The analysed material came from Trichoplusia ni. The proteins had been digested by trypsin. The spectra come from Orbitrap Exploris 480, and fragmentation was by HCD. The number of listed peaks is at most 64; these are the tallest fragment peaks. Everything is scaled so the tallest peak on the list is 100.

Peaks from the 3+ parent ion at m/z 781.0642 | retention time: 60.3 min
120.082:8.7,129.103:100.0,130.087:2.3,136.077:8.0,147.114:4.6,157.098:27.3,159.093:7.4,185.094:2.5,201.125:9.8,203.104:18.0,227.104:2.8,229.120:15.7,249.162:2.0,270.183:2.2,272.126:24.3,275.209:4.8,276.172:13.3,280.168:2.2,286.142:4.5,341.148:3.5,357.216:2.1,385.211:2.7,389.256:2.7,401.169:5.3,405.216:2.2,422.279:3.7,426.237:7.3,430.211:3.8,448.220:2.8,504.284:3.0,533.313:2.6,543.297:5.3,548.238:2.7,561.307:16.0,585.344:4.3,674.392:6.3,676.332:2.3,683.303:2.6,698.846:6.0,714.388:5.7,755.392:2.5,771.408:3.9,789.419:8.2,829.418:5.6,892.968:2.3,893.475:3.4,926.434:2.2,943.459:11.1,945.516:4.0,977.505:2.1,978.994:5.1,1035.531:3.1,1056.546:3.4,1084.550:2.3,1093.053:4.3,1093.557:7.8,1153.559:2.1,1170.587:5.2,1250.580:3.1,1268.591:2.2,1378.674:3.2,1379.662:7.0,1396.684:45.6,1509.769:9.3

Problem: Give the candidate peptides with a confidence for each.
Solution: (+43.01)-IDLGDFKLPENLNDEYFKK [strong, 85%]; another sequence or form [very weak, 15%]

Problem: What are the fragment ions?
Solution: a1 (129.103), y11 (1396.684), b1 (157.098), b2 (272.126), int. DL (229.120), int. FK (276.172), y7 (943.459), int. DL-CO (201.125), y12 (1509.769), immonium F (120.082), immonium Y (136.077), y18²⁺+i (1093.557), y11-NH3 (1379.662), y11²⁺ (698.846), y5 (714.388), y6 (829.418), int. DLGD (401.169), y9 (1170.587), y16²⁺ (978.994), y2 (275.209), y1 (147.114), int. DLG (286.142), y4 (585.344), y18²⁺ (1093.053), b8 (945.516), y3 (422.279), int. PEN (341.148), y8 (1056.546), y14²⁺+i (893.475), y11-H2O (1378.674), y17²⁺ (1035.531), int. DFKL (504.284), int. PE (227.104), int. GDFK (448.220), b3 (385.211), int. FKL (389.256), int. PENLND (683.303), y12²⁺ (755.392), y14²⁺ (892.968), y1-NH3 (130.087), y7-NH3 (926.434), a3 (357.216), y9-NH3 (1153.559)